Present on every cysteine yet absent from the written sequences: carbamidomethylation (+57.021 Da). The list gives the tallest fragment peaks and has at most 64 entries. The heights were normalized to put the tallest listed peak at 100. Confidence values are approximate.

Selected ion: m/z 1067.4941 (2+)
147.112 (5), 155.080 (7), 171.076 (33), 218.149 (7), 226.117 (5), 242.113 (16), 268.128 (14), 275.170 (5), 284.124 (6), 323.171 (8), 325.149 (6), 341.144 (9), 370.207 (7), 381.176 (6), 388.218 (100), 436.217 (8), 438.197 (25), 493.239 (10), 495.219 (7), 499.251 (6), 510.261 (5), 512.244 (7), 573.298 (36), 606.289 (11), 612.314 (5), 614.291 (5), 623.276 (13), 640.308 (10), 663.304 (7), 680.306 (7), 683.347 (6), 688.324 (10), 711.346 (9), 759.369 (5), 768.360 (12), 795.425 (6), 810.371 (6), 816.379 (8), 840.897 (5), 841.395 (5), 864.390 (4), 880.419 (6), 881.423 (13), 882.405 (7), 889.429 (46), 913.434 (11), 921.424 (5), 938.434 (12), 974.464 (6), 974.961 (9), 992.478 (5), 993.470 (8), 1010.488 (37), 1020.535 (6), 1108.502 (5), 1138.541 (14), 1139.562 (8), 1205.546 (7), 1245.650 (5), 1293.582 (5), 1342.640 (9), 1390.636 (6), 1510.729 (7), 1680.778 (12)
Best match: GEP(ox)GPP(ox)GPAGFAGPPGADGQP(ox)GAK
Certainty: uncertain
Alternative assignments: GEPGP(ox)P(ox)GPAGFAGPPGADGQP(ox)GAK - outside chance
Measured neutral mass: 2132.974 Da
Ion assignments (best match): y1 at 147.112, internal GP at 155.080, internal P(ox)G at 171.076, y2 at 218.149, internal GPA at 226.117, internal QP(ox) at 242.113, internal P(ox)GP at 268.128, y3 at 275.170, internal AGPP at 323.171, internal GPP(ox)G at 325.149, internal PGAD at 341.144, y4-H2O at 370.207, internal P(ox)GPP(ox) at 381.176, y4 at 388.218, internal PP(ox)GPA at 436.217, internal P(ox)GPP(ox)G at 438.197, internal PP(ox)GPAG at 493.239, internal PPGADG at 495.219, y5-NH3 at 499.251, y6 at 573.298, y15-NH3²⁺ at 663.304, y7 at 688.324, y8 at 759.369, y9 at 816.379, y19²⁺ at 840.897, y19²⁺ isotope at 841.395, y20-H2O²⁺ at 880.419, y20²⁺ at 889.429, y10 at 913.434, y22²⁺ at 974.464, y22²⁺ isotope at 974.961, y11-H2O at 992.478, y11-NH3 at 993.470, y11 at 1010.488, y13 at 1138.541, y15 at 1342.640, y17 at 1510.729, y19 at 1680.778

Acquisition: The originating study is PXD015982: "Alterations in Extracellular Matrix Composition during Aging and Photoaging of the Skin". Sample species: Homo sapiens. Conditions of this sample: material: skin, hip; extract: insoluble ECM fraction (CNBr digest). The enzyme used for digestion was trypsin. Peptides were fragmented with HCD and the spectra were recorded on LTQ Orbitrap Velos.